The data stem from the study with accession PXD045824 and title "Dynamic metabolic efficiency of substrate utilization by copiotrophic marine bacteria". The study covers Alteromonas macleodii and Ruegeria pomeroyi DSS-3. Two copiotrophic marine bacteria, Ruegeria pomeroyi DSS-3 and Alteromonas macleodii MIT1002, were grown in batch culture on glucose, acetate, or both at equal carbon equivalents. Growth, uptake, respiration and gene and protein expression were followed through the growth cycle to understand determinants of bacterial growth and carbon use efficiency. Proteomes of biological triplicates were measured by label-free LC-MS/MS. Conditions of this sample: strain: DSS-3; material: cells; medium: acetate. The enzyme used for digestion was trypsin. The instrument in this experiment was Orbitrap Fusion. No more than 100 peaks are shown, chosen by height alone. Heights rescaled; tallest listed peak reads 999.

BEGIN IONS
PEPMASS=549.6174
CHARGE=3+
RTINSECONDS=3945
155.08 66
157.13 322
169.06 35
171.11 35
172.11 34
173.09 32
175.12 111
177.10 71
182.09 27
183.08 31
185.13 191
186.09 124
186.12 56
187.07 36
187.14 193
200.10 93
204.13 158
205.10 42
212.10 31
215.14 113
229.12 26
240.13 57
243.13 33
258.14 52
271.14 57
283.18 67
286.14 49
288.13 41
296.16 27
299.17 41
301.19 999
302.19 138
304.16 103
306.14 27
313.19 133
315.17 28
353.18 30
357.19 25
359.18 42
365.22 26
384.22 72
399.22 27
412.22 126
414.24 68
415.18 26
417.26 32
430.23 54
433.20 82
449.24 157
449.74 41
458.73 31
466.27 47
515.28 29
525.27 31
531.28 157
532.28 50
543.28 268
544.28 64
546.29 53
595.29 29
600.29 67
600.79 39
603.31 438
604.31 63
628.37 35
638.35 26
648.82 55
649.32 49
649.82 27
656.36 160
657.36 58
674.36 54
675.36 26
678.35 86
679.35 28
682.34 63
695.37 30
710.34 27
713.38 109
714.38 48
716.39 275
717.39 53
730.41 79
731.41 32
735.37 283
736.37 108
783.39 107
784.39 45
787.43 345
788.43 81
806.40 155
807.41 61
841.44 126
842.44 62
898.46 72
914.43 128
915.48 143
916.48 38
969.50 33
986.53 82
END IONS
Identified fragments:
y2 204.13
y3 301.19
y4 430.23
y5 531.28
y6 678.35
y7 735.37
y8 806.40
b2 258.14
b3 315.17
b4 414.24
b5 543.28
b6 656.36
b7 713.38
b7(2+) 357.19
b8 841.44
b10 969.50
y2-H2O 186.12
y3-H2O 283.18
y4-H2O 412.22
y9-H2O(2+) 458.73
b2-H2O 240.13
b5-H2O 525.27
b6-H2O 638.35
b7-H2O 695.37
a5 515.28
a6 628.37
int(EGV) 286.14
int(GFT-H2O) 288.13
int(LGQ) 299.17
int(GFT) 306.14
int(GVEL) 399.22
int(EGVE) 415.18
y3+i 302.19
y5+i 532.28
b5+i 544.28
b6+i 657.36
y6+i 679.35
b7+i 714.38
y7+i 736.37
y8+i 807.41
b8+i 842.44
Likeliest peptide: KEGVELGQAGFTEPGK
Probability correct: 99%
Modified residues: none; Chemical formula: C72H115N19O25; Theoretical neutral mass: 1645.8312 Da; Error: -0.5 ppm; Matched intensity: 45%; Backbone bonds with an ion: 13 of 15; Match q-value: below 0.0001; Organism: Ruegeria pomeroyi
Apparently also in the isolation window: AIMTTDTFAK/2 at m/z 549.78, with b2 185.13, y4 466.27, y6 682.34, y7 783.39, y8 914.43